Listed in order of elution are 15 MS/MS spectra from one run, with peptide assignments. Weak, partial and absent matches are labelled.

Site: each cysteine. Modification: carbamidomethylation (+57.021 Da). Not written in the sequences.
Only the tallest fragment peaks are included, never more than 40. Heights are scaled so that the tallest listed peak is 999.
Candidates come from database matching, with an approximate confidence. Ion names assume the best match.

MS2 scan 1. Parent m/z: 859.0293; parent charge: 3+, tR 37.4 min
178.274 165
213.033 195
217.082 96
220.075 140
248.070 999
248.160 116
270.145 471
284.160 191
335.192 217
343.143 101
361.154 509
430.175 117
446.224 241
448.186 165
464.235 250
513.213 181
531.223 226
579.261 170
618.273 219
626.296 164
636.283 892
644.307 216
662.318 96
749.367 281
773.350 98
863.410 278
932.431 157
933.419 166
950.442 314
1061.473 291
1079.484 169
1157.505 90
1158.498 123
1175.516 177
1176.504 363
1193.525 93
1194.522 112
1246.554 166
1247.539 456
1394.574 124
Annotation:
m/z 248.160: y2 +TK
m/z 335.192: y3 +S
m/z 464.235: y4 +E
m/z 579.261: y5 +D
m/z 636.283: y6 +G
m/z 749.367: y7 +I
m/z 863.410: y8 +N
m/z 950.442: y9 +S
m/z 1079.484: y10 +E
m/z 1176.504: y11 +N[-17.0265]
m/z 1247.539: y12 +A
m/z 1394.574: y13 +M[+15.9949]
m/z 248.070: b2 +SC
m/z 361.154: b3 +L
m/z 448.186: b4 +S
m/z 662.318: b6 +TI
m/z 446.224: y4-H2O
m/z 618.273: y6-H2O
m/z 932.431: y9-H2O
m/z 933.419: y9-NH3
m/z 1061.473: y10-H2O
m/z 1158.498: y11-H2O
m/z 343.143: b3-H2O
m/z 430.175: b4-H2O
m/z 531.223: b5-H2O
m/z 644.307: b6-H2O
m/z 773.350: b7-H2O
m/z 220.075: a2
m/z 217.082: internal ES
Top hit: SCLSTIESESSM[+15.9949]AN[-17.0265]ESNIGDESTK 0.75

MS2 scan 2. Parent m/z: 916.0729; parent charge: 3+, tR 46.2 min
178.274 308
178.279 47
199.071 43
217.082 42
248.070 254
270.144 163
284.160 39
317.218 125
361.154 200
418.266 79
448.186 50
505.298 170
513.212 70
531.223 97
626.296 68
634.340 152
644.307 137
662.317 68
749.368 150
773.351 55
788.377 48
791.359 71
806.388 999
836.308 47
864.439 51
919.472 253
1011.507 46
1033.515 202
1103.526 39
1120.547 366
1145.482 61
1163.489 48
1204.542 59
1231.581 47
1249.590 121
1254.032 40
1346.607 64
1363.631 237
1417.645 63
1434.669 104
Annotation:
m/z 317.218: y2 +K[+42.0106]K
m/z 418.266: y3 +T
m/z 505.298: y4 +S
m/z 634.340: y5 +E
m/z 749.368: y6 +D
m/z 806.388: y7 +G
m/z 919.472: y8 +I
m/z 1033.515: y9 +N
m/z 1120.547: y10 +S
m/z 1249.590: y11 +E
m/z 1363.631: y12 +N
m/z 1434.669: y13 +A
m/z 248.070: b2 +SC
m/z 361.154: b3 +L
m/z 448.186: b4 +S
m/z 662.317: b6 +TI
m/z 791.359: b7 +E
m/z 788.377: y7-H2O
m/z 1103.526: y10-NH3
m/z 1231.581: y11-H2O
m/z 1346.607: y12-NH3
m/z 1417.645: y13-NH3
m/z 531.223: b5-H2O
m/z 644.307: b6-H2O
m/z 773.351: b7-H2O
m/z 1163.489: b11-H2O
m/z 199.071: internal ES-H2O
m/z 217.082: internal ES
Top hit: SCLSTIESESSMANESNIGDESTK[+42.0106]K 0.90

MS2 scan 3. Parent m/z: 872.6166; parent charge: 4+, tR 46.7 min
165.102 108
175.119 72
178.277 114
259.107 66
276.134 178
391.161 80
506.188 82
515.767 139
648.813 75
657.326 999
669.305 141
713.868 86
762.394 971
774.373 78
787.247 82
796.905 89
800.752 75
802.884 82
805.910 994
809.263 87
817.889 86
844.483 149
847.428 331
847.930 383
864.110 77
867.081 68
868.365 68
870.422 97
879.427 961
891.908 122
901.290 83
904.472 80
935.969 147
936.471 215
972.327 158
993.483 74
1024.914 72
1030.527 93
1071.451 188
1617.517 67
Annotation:
m/z 175.119: y1 +R
m/z 1030.527: y8
m/z 515.767: y8(2+)
m/z 657.326: y11(2+) +PAD
m/z 713.868: y12(2+) +L
m/z 762.394: y13(2+) +P
m/z 805.910: y14(2+) +S
m/z 879.427: y15(2+) +M[+15.9949]
m/z 935.969: y16(2+) +I
m/z 993.483: y17(2+) +D
m/z 1071.451: y28(3+)
m/z 276.134: b2 +FQ
m/z 391.161: b3 +D
m/z 506.188: b4 +D
m/z 787.247: b6 +E[+23.9581]Q
m/z 901.290: b7 +N
m/z 972.327: b8 +A
m/z 1617.517: b14
m/z 648.813: y11-NH3(2+)
m/z 796.905: y14-H2O(2+)
m/z 847.428: y15-CH4SO(2+)
m/z 870.422: y15-H2O(2+)
m/z 259.107: b2-NH3
m/z 868.365: parent-NH3(4+)
m/z 847.930: y15-CH4SO(2+) 13C
m/z 936.471: y16(2+) 13C
Top hit: FQDDEQNAGEDDNDIM[+15.9949]SPLPADEEAELQRR + an aluminium ion in place of three protons (+23.958 Da) (site open) 0.90

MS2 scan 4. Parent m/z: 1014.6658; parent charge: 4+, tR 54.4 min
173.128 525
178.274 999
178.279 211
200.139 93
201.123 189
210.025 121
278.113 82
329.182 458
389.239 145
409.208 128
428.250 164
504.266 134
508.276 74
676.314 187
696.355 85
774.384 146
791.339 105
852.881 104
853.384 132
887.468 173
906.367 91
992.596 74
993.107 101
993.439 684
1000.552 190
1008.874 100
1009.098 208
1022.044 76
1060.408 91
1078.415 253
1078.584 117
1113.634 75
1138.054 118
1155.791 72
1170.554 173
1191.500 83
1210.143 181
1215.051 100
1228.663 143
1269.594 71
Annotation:
m/z 389.239: y3 +LEK
m/z 504.266: y4 +D
m/z 676.314: y6 +GD
m/z 791.339: y7 +D
m/z 906.367: y8 +D
m/z 1078.415: y10 +GD
m/z 1191.500: y11 +L
m/z 852.881: y15(2+)
m/z 1210.143: y32(3+)
m/z 201.123: b2 +SI
m/z 329.182: b3 +Q
m/z 428.250: b4 +V
m/z 1060.408: y10-H2O
m/z 774.384: b7-H2O
m/z 173.128: a2
m/z 278.113: internal YN
m/z 853.384: y15(2+) 13C
Top hit: SIQVYNSNNAANYNDDQDDADERDLLGDDDGDDLEK with an aluminium ion in place of three protons (+23.958 Da) (unlocalised) 0.40

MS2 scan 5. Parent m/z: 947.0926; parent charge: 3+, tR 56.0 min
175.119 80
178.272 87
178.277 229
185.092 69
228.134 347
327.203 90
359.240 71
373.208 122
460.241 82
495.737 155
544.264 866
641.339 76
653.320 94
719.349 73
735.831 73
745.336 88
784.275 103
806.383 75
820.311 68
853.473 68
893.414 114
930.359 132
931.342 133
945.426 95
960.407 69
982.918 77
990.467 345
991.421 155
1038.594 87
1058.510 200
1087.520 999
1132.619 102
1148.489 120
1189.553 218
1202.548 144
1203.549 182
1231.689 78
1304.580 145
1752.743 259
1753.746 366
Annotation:
m/z 175.119: y1 +R
m/z 359.240: y3 +AL
m/z 719.349: y6 +MND
m/z 806.383: y7 +S
m/z 893.414: y8 +S
m/z 990.467: y9 +P
m/z 495.737: y9(2+)
m/z 1087.520: y10 +P
m/z 544.264: y10(2+)
m/z 1202.548: y11 +D
m/z 945.426: b8
m/z 1058.510: b9 +L
m/z 1189.553: b10 +M
m/z 1304.580: b11 +D
m/z 1752.743: b15
m/z 185.092: internal PS
m/z 228.134: internal NL
m/z 1203.549: y11 13C
m/z 1753.746: b15 13C
Top hit: TN[+0.9840]EIRSENLMDTTMDPPSSMNDALR 0.50; else TNEIRSEN[+0.9840]LMDTTMDPPSSMNDALR 0.45
The site of the modification is ambiguous.

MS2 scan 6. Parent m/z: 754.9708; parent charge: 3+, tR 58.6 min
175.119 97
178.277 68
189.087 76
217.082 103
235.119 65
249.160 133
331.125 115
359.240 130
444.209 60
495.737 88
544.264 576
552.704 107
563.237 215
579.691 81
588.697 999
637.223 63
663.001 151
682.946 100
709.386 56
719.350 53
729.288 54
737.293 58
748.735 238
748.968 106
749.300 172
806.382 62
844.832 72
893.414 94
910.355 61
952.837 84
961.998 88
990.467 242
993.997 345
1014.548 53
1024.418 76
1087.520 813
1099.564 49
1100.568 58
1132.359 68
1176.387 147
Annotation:
m/z 175.119: y1 +R
m/z 359.240: y3 +AL
m/z 719.350: y6 +MND
m/z 806.382: y7 +S
m/z 893.414: y8 +S
m/z 990.467: y9 +P
m/z 495.737: y9(2+)
m/z 1087.520: y10 +P
m/z 544.264: y10(2+)
m/z 844.832: y15(2+)
m/z 910.355: y16(2+) +M
m/z 682.946: y18(3+) +NL
m/z 217.082: b2 +SE
m/z 331.125: b3 +N
m/z 444.209: b4 +L
m/z 1176.387: b10
m/z 189.087: a2
m/z 748.968: parent-H2O(3+)
m/z 749.300: parent-NH3(3+)
Top hit: SENLMDTTMDPPSSMNDALR + a calcium ion in place of two protons (+37.947 Da) (site open) 0.90

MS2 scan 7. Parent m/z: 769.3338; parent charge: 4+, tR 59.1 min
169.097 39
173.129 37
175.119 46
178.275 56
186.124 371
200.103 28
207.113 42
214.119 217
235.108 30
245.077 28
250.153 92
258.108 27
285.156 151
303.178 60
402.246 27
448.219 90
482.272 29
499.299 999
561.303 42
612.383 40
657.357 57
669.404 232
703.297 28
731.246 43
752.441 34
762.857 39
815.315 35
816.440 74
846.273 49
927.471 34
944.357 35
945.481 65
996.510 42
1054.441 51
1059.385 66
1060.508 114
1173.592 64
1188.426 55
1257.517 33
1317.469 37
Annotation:
m/z 175.119: y1 +R
m/z 303.178: y2 +Q
m/z 402.246: y3 +V
m/z 499.299: y4 +P
m/z 250.153: y4(2+)
m/z 612.383: y5 +L
m/z 669.404: y6 +G
m/z 816.440: y7 +M[+15.9949]
m/z 945.481: y8 +E
m/z 1060.508: y9 +D
m/z 1173.592: y10 +L
m/z 1257.517: y22(2+)
m/z 214.119: b2 +NV
m/z 285.156: b3 +A
m/z 448.219: b4 +Y
m/z 561.303: b5 +I
m/z 815.315: b7 +DD[+23.9581]
m/z 944.357: b8 +E
m/z 1059.385: b9 +D
m/z 1188.426: b10 +E
m/z 1317.469: b11 +E
m/z 482.272: y4-NH3
m/z 752.441: y7-CH4SO
m/z 927.471: y8-H2O
m/z 996.510: y9-CH4SO
m/z 186.124: a2
m/z 200.103: internal AQ
m/z 207.113: internal AY-CO
m/z 235.108: internal AY
m/z 245.077: internal ED
m/z 258.108: internal EQ
Top hit: NVAYIDDEDEEQEGAAQLDEM[+15.9949]GLPVQR, carrying an aluminium ion in place of three protons (+23.958 Da) at an undetermined site 0.90

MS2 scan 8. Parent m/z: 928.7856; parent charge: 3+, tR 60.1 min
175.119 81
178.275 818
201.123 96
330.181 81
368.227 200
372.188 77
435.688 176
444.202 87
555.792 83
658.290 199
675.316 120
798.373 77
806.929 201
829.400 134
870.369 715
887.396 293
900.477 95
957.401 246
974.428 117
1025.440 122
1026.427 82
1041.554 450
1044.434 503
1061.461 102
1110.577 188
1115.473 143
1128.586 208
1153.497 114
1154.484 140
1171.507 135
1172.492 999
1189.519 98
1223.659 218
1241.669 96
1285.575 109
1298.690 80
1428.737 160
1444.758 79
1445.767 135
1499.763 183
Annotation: nothing assigned
Top hit: no peptide assigned

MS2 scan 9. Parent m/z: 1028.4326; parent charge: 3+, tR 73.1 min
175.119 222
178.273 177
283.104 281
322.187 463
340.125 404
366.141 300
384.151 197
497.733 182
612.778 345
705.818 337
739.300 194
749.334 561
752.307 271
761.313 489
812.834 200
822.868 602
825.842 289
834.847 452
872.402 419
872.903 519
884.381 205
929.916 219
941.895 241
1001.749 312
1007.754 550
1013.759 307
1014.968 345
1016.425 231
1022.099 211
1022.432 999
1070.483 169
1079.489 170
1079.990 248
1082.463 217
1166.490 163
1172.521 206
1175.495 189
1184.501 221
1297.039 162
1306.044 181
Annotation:
m/z 175.119: y1 +R
m/z 322.187: y2 +F
m/z 497.733: y7(2+)
m/z 612.778: y9(2+) +TE
m/z 705.818: y10(2+) +W
m/z 749.334: y11(2+) +S
m/z 822.868: y12(2+) +F
m/z 872.402: y13(2+) +V
m/z 929.916: y14(2+) +D
m/z 1014.968: y16(2+) +GL
m/z 1079.489: y17(2+) +E
m/z 1184.501: y19(2+) +GE[+23.9581]
m/z 1306.044: y21(2+) +NE
m/z 1070.483: y17-H2O(2+)
m/z 1175.495: y19-H2O(2+)
m/z 1297.039: y21-H2O(2+)
m/z 283.104: b3-H2O
m/z 384.151: b4-H2O
m/z 1022.432: parent-H2O(3+)
m/z 872.903: y13(2+) 13C
m/z 1079.990: y17(2+) 13C
Top hit: EGNTANEGEEGLDVFSWTEEEEREFR, carrying an aluminium ion in place of three protons (+23.958 Da) at an undetermined site 0.90

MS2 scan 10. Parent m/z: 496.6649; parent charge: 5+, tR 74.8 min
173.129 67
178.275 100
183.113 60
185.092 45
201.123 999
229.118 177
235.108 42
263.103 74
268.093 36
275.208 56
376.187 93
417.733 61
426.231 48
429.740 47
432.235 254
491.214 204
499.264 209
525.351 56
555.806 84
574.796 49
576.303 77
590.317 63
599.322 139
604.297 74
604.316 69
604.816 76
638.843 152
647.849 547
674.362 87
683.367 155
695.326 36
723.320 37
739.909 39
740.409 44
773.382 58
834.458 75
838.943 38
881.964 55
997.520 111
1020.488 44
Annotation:
m/z 275.208: y2 +KK
m/z 525.351: y4 +HI
m/z 834.458: y7 +GHD
m/z 417.733: y7(2+)
m/z 997.520: y8 +Y
m/z 499.264: y8(2+)
m/z 555.806: y9(2+) +I
m/z 599.322: y10(2+) +S
m/z 647.849: y11(2+) +P
m/z 432.235: y11(3+)
m/z 683.367: y12(2+) +A
m/z 739.909: y13(2+) +L
m/z 881.964: y16(2+) +SQS[-18.0106]
m/z 229.118: b2 +DI
m/z 376.187: b3 +F
m/z 491.214: b4 +D
m/z 604.297: b5 +I
m/z 590.317: y10-H2O(2+)
m/z 638.843: y11-H2O(2+)
m/z 674.362: y12-H2O(2+)
m/z 201.123: a2
m/z 576.303: a5
m/z 183.113: internal S[-18.0106]L
m/z 185.092: internal PS
m/z 235.108: internal FD-CO
m/z 263.103: internal FD
m/z 740.409: y13(2+) 13C
Top hit: DIFDILSQS[-18.0106]LAPSIYGHDHIKK 0.45; else DIFDILS[-18.0106]QSLAPSIYGHDHIKK 0.45
The site of the modification is ambiguous.

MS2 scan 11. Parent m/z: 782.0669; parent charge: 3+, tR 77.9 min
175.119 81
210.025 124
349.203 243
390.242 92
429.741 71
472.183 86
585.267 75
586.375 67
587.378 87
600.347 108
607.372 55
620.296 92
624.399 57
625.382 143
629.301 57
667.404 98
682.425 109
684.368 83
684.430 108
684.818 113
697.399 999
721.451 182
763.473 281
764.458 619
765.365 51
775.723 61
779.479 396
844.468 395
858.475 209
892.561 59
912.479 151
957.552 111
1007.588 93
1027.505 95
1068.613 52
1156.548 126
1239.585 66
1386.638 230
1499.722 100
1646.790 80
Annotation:
m/z 175.119: y1 +R
m/z 682.425: y6
m/z 779.479: y7 +P
m/z 390.242: y7(2+)
m/z 892.561: y8 +L
m/z 1007.588: y9 +D
m/z 472.183: b4-NH3
m/z 585.267: b5-NH3
m/z 775.723: parent-NH3(3+)
Top hit: YNPNLPVT[+79.9663]ENIDLPPPLLSR as its M+2 isotope 0.90

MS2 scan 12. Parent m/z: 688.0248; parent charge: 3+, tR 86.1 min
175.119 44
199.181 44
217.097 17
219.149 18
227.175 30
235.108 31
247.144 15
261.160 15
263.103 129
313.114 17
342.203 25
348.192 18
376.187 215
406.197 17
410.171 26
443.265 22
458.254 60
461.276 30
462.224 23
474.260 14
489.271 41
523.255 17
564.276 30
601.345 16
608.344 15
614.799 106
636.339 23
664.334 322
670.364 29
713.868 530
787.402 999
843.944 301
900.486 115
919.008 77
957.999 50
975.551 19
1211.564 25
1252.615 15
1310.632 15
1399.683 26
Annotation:
m/z 175.119: y1 +R
m/z 458.254: y7(2+)
m/z 564.276: y9(2+) +D[-18.0106]D
m/z 614.799: y10(2+) +T
m/z 664.334: y11(2+) +V
m/z 713.868: y12(2+) +V
m/z 787.402: y13(2+) +F
m/z 843.944: y14(2+) +L
m/z 900.486: y15(2+) +L
m/z 957.999: y16(2+) +D
m/z 263.103: b2 +FD
m/z 376.187: b3 +L
m/z 489.271: b4 +L
m/z 636.339: b5 +F
m/z 670.364: y5-H2O
m/z 1211.564: y10-NH3
m/z 1310.632: y11-NH3
m/z 235.108: a2
m/z 348.192: a3
m/z 461.276: a4
m/z 608.344: a5
m/z 199.181: internal LL-CO
m/z 219.149: internal FV-CO
m/z 227.175: internal LL
m/z 247.144: internal FV
m/z 261.160: internal LF
m/z 342.203: internal DLL
Top hit: FDLLFVVTD[-18.0106]DINEIRDR 0.40; else FDLLFVVTDD[-18.0106]INEIRDR 0.40
The site of the modification is ambiguous.

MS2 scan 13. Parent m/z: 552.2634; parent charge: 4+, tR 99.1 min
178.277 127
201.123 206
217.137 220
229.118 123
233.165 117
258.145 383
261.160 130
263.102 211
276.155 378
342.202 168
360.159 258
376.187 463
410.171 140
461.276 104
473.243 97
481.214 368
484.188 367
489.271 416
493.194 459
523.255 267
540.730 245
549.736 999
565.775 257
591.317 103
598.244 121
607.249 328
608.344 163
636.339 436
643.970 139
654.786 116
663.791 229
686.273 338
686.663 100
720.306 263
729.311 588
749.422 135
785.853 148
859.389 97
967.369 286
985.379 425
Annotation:
m/z 276.155: y2 +EK
m/z 985.379: y8
m/z 493.194: y8(2+)
m/z 549.736: y9(2+) +I
m/z 607.249: y10(2+) +D
m/z 663.791: y11(2+) +L
m/z 729.311: y12(2+) +M
m/z 785.853: y13(2+) +L
m/z 859.389: y14(2+) +F
m/z 263.102: b2 +FD
m/z 376.187: b3 +I
m/z 489.271: b4 +L
m/z 636.339: b5 +F
m/z 749.422: b6 +L
m/z 258.145: y2-H2O
m/z 967.369: y8-H2O
m/z 484.188: y8-H2O(2+)
m/z 540.730: y9-H2O(2+)
m/z 598.244: y10-H2O(2+)
m/z 654.786: y11-H2O(2+)
m/z 720.306: y12-H2O(2+)
m/z 461.276: a4
m/z 608.344: a5
m/z 201.123: internal DI-CO
m/z 229.118: internal DI
m/z 233.165: internal LF-CO
m/z 261.160: internal LF
m/z 342.202: internal DIL
m/z 360.159: internal MLD
m/z 473.243: internal LMLD
Top hit: FDILFLMLDIPSRDDDEK plus an aluminium ion in place of three protons (+23.958 Da), site not determined 0.90

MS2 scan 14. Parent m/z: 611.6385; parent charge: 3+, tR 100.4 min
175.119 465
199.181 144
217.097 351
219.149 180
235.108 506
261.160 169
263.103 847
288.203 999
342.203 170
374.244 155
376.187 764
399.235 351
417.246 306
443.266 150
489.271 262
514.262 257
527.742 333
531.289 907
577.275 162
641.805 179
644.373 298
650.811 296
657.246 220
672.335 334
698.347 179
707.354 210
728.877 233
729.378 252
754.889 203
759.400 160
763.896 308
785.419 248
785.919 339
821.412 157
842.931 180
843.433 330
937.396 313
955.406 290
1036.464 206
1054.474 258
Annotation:
m/z 175.119: y1 +R
m/z 288.203: y2 +I
m/z 417.246: y3 +E
m/z 531.289: y4 +N
m/z 644.373: y5 +I
m/z 759.400: y6 +D
m/z 263.103: b2 +FD
m/z 376.187: b3 +L
m/z 489.271: b4 +L
m/z 399.235: y3-H2O
m/z 514.262: y4-NH3
m/z 235.108: a2
m/z 261.160: internal LF
m/z 342.203: internal DLL
m/z 374.244: internal LLF
Top hit: FDLLFVVTDDINEIR + an aluminium ion in place of three protons (+23.958 Da) (site open) 0.90

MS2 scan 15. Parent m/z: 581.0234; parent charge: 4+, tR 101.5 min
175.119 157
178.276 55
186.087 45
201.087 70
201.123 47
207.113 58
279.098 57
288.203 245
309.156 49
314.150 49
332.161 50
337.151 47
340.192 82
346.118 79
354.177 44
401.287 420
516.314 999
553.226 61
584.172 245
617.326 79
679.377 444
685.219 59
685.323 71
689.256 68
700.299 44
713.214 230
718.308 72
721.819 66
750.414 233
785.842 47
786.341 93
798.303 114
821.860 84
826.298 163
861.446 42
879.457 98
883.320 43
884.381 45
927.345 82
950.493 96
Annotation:
m/z 175.119: y1 +R
m/z 288.203: y2 +L
m/z 401.287: y3 +L
m/z 516.314: y4 +D
m/z 679.377: y5 +Y
m/z 340.192: y5(2+)
m/z 750.414: y6 +A
m/z 879.457: y7 +E
m/z 950.493: y8 +A
m/z 186.087: b2 +AN
m/z 346.118: b3 +C
m/z 584.172: b5 +VD[+23.9581]
m/z 713.214: b6 +E
m/z 826.298: b7 +I
m/z 927.345: b8 +T
m/z 861.446: y7-H2O
m/z 685.219: a6
m/z 798.303: a7
m/z 201.087: internal AE
m/z 279.098: internal YD
m/z 314.150: internal PSF-H2O
m/z 332.161: internal PSF
Top hit: ANCVDEITPSFIAEAYDLLR plus an aluminium ion in place of three protons (+23.958 Da), site not determined 0.90

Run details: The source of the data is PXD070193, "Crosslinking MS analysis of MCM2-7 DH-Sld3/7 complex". Organism(s): Saccharomyces cerevisiae. Crosslinking mass spectrometry was used to check the 3D organisation of the phosphorylated MCM2-7 double hexamer bound to Sld3-Sld7, especially the flexible Sld3/7 regions, in support of cryo-EM models. A single BS3-crosslinked preparation was digested and fractionated by size exclusion chromatography, and each fraction was analysed by LC-MS/MS, with some fractions injected twice. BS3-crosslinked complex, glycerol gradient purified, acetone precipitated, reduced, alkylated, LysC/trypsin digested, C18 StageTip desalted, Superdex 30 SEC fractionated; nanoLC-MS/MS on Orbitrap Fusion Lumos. Sample conditions: run type: fraction series; material: purified MCM2-7 double hexamer-Sld3/Sld7 protein complex; treatment: BS3 crosslinking; dose: 5 mM BS3; extract: tryptic peptides, size exclusion enriched crosslinked peptides; fraction: SEC fraction 8. Peptides were generated by digestion with trypsin. These spectra were measured on Orbitrap Fusion Lumos.